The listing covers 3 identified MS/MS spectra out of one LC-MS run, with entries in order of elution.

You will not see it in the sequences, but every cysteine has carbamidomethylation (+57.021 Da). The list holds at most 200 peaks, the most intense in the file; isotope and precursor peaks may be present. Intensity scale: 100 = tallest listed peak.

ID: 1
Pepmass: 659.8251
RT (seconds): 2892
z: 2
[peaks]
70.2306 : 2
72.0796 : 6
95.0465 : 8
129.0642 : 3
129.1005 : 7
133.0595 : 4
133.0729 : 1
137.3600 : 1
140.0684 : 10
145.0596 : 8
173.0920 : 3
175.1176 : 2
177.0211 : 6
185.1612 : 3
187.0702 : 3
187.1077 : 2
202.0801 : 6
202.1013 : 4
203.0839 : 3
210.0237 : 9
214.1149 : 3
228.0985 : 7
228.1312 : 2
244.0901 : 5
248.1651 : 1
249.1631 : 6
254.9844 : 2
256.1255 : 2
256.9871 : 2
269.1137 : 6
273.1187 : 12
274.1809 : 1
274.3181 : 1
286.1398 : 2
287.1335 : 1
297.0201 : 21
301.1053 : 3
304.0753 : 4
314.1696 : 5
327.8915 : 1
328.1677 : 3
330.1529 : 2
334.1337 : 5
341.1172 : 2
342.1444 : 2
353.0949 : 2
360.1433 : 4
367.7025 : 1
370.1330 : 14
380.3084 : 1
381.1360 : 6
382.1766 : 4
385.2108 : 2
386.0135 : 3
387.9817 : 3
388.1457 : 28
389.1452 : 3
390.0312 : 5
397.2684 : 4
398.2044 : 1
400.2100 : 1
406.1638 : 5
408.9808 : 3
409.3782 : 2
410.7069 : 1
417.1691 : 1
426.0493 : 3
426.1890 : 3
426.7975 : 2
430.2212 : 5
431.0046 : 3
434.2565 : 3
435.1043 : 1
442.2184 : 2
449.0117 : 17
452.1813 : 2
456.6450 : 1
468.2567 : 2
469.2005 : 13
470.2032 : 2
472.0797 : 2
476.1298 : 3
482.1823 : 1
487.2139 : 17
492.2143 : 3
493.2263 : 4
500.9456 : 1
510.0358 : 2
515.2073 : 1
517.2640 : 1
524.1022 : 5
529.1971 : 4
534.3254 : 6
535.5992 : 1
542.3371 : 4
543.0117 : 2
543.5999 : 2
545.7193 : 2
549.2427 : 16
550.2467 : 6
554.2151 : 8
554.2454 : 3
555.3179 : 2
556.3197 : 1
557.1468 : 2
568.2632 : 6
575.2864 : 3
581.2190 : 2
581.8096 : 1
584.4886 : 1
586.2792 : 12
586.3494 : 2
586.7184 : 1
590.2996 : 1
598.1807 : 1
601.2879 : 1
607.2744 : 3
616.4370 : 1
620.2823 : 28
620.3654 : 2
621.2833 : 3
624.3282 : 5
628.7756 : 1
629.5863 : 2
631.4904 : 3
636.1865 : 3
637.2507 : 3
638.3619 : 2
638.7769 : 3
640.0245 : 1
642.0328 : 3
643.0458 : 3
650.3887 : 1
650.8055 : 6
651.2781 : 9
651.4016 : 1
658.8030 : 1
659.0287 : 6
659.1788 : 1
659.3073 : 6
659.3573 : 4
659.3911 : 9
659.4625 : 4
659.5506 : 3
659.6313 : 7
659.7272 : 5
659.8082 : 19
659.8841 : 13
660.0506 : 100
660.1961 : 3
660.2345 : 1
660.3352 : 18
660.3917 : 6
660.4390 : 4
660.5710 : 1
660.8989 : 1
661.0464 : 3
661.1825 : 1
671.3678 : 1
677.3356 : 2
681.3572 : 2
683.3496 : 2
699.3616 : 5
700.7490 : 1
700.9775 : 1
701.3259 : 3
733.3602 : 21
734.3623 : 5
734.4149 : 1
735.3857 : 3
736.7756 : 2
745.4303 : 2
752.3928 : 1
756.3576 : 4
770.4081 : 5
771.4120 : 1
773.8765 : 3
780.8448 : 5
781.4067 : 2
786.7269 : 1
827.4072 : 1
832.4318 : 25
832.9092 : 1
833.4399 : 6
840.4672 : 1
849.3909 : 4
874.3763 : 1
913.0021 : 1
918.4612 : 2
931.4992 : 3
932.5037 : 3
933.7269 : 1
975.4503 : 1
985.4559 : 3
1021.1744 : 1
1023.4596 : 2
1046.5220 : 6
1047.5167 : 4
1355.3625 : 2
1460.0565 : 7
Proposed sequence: SGGADVVLAGGMER - almost certain
Molecular formula: C53H91N17O20S
Fragment annotation:
imm(V) 72.0796
internal-GA 129.0642
b2 145.0596
y1 175.1176
internal-AD 187.0702
b3 202.0801
internal-GAD 244.0901
b4 273.1187
internal-ADV 286.1398
y2-NH3 287.1335
internal-DVV 314.1696
b5-H2O 370.1330
b5 388.1457
b5 13C 389.1452
b6-H2O 469.2005
b6-H2O 13C 470.2032
b6 487.2139
y4 492.2143
y5 549.2427
y5 13C 550.2467
b7-H2O 568.2632
b7 586.2792
y6 620.2823
y6 13C 621.2833
prec-H2O++ 650.8055
a8 671.3678
b8-H2O 681.3572
b8 699.3616
y7 733.3602
y7 13C 734.3623
b9-H2O 752.3928
b9 770.4081
b9 13C 771.4120
b10 827.4072
y8 832.4318
y8 13C 833.4399
y9 931.4992
y9 13C 932.5037
y10 1046.5220
y10 13C 1047.5167

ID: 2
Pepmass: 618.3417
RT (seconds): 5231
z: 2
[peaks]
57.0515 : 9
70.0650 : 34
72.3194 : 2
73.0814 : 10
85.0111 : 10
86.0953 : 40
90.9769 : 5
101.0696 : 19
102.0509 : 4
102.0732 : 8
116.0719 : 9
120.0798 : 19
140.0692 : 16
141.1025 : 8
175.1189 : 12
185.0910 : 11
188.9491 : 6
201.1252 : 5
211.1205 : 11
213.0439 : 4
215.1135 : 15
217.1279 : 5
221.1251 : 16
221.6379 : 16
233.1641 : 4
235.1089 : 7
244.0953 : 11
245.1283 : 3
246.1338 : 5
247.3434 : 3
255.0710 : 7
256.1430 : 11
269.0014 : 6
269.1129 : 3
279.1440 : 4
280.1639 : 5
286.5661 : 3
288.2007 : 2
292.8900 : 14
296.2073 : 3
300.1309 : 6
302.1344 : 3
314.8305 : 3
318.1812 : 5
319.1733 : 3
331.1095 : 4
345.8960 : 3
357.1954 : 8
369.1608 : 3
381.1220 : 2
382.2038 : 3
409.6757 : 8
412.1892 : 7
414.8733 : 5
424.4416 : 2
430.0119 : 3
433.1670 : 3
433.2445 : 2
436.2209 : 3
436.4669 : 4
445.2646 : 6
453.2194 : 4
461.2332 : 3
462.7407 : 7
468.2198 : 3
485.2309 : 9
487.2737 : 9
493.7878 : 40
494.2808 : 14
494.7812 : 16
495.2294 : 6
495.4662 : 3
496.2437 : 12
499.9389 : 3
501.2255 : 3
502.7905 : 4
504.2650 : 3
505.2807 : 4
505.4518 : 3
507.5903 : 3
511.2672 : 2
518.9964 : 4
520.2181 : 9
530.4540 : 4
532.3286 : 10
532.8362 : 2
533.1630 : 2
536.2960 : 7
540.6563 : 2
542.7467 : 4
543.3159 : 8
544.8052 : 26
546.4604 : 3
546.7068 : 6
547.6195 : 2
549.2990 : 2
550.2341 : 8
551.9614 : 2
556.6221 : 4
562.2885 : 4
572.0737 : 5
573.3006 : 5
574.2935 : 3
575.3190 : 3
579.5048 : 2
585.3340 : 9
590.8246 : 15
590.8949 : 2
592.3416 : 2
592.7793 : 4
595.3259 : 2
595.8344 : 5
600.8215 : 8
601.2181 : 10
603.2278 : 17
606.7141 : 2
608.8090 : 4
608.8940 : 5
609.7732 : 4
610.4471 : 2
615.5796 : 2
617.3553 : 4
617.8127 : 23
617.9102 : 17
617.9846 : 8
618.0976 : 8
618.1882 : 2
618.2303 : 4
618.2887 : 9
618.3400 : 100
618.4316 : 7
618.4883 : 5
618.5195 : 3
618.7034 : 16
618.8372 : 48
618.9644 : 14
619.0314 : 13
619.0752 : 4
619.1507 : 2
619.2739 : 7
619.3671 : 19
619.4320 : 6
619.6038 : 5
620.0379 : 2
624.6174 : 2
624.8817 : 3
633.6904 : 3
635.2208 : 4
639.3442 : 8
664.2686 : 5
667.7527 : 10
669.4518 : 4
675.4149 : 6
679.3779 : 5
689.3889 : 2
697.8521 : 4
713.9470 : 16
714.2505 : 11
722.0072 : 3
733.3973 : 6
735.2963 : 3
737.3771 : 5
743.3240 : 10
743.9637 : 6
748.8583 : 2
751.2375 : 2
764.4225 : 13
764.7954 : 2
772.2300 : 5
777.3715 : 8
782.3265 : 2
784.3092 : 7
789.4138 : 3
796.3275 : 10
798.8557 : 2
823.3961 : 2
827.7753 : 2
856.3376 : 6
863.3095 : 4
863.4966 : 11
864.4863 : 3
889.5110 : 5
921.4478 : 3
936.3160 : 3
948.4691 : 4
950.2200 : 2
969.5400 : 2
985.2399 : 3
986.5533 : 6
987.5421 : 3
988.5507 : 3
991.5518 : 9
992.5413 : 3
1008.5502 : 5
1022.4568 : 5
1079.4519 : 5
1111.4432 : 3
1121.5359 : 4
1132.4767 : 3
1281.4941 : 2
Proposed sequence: FPQVFLSELR - almost certain
Molecular formula: C59H90N14O15
Fragment annotation:
imm(P) 70.0650
imm(L/I) 86.0953
imm(Q) 101.0696
imm(F) 120.0798
y1 175.1189
b2 245.1283
y2 288.2007
y8-H2O++ 487.2737
y4 504.2650
y9-NH3++ 536.2960
y9++ 544.8052
prec++ 618.3400
y6 764.4225
y7 863.4966
b8 948.4691
y8 991.5518

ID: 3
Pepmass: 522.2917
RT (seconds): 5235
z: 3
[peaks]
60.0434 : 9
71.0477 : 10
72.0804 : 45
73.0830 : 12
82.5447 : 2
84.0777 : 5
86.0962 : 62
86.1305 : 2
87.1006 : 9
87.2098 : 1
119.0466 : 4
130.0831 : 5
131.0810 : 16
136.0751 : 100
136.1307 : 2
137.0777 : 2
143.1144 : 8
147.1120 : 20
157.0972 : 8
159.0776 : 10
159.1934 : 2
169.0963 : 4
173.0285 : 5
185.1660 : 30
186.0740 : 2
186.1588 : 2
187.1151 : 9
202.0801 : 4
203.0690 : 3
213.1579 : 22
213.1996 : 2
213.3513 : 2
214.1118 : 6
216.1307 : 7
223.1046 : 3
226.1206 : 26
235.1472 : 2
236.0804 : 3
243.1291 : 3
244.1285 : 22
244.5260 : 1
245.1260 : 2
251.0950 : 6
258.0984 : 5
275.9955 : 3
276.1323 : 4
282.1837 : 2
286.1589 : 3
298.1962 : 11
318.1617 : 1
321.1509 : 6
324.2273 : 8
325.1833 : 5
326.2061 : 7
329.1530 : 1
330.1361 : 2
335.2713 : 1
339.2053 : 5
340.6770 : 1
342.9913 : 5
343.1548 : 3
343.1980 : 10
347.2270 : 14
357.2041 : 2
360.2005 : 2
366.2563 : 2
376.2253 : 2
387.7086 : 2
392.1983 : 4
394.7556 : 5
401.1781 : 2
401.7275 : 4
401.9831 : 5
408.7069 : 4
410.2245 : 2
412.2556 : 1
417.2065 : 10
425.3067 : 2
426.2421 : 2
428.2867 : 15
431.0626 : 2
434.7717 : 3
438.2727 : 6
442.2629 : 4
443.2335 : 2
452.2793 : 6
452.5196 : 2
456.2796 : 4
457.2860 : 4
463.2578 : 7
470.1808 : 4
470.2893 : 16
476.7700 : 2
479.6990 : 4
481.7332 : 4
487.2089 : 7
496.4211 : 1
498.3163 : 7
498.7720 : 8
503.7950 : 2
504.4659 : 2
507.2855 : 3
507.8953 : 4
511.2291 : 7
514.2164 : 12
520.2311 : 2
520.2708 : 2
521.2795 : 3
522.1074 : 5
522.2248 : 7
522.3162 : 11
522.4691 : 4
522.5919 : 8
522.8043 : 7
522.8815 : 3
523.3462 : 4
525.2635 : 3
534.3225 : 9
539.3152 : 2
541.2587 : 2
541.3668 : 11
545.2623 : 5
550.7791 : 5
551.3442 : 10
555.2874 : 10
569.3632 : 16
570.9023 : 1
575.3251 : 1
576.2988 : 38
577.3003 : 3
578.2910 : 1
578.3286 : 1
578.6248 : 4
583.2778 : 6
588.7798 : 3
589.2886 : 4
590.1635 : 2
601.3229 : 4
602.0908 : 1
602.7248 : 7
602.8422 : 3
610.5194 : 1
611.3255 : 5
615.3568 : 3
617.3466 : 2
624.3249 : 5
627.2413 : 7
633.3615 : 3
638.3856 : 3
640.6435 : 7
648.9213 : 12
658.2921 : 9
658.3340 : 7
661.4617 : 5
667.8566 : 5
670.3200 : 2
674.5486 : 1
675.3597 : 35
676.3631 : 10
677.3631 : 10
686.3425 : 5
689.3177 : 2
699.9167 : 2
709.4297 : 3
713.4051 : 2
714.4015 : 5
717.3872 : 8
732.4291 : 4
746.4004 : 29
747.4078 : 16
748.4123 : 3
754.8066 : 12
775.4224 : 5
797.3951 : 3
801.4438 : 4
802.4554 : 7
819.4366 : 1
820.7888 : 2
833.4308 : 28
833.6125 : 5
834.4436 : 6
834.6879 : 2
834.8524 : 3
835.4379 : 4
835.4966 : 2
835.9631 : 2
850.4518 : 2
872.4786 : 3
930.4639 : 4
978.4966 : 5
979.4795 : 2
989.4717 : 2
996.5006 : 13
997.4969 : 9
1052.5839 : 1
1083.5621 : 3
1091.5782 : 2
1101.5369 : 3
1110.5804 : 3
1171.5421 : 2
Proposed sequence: LVGSVLYSAVNDLSK - almost certain
Molecular formula: C70H117N17O23
Fragment annotation:
imm(S) 60.0434
imm(V) 72.0804
imm(L/I) 86.0962
imm(L/I) 13C 87.1006
y1-NH3 130.0831
imm(Y) 136.0751
imm(Y) 13C 137.0777
y1 147.1120
internal-VG 157.0972
a2 185.1660
b2 213.1579
y2-H2O 216.1307
internal-VGS 244.1285
b4-H2O 339.2053
internal-VGSV 343.1980
y3 347.2270
y8-NH3++ 408.7069
a5 428.2867
b5-H2O 438.2727
b5 456.2796
a6 541.3668
b6-H2O 551.3442
y10++ 555.2874
b6 569.3632
y5 576.2988
y5 13C 577.3003
y6-NH3 658.3340
y13-H2O++ 667.8566
y6 675.3597
y6 13C 676.3631
y14-H2O++ 717.3872
b7 732.4291
y7 746.4004
y7 13C 747.4078
y7 13C2 748.4123
b8-H2O 801.4438
y8 833.4308
b9-H2O 872.4786
y9-H2O 978.4966
y9-NH3 979.4795
y9 996.5006
y9 13C 997.4969
y10-H2O 1091.5782

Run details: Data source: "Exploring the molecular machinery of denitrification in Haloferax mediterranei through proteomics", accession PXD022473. Source species: Haloferax mediterranei ATCC 33500. Recorded for this sample: strain: R-4 (ATCC 33500); material: membrane fraction (detergent micelles); genotype: wild type; treatment: anaerobic with 50 mM nitrate (denitrifying); time: 6 days anaerobic incubation; medium: 20% salt water with 0.5% yeast extract; extract: Triton X-100 solubilised membrane proteins; method: reversed-phase peptide LC, positive ESI QTOF, Auto MS/MS. The protease used was trypsin. Fragmentation | CID.